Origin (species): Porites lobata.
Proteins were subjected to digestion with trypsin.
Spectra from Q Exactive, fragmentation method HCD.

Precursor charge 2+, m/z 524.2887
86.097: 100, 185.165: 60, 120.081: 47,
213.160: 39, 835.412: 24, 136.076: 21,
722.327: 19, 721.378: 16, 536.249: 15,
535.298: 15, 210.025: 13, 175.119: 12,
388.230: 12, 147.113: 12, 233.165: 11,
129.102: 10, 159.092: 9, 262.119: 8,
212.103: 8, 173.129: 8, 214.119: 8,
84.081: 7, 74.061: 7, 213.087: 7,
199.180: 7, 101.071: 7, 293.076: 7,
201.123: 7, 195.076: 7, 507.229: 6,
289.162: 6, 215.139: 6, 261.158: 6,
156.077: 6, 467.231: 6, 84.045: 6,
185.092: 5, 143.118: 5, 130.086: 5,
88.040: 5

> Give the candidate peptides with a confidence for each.
VLLWC[+57.0215]QTK
Match probability: 99%

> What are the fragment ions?
- imm. L/I, 86.097
- a2, 185.165
- b2, 213.160
- y6, 835.412
- y5, 722.327
- y4, 536.249
- y1, 147.113
- y1-H2O, 129.102
- imm. W, 159.092
- imm. K-NH3, 84.081
- imm. T, 74.061
- imm. Q, 101.071
- imm. Q-NH3, 84.045
- y1-NH3, 130.086

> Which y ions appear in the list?
y1, y4, y5 and y6.

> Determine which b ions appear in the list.
b2.

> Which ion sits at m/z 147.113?
The peak at m/z 147.113 comes from y1, that is, the last residue (K), charge 1+.

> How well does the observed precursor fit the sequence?
Computed m/z 524.2864, giving +4.3 ppm error.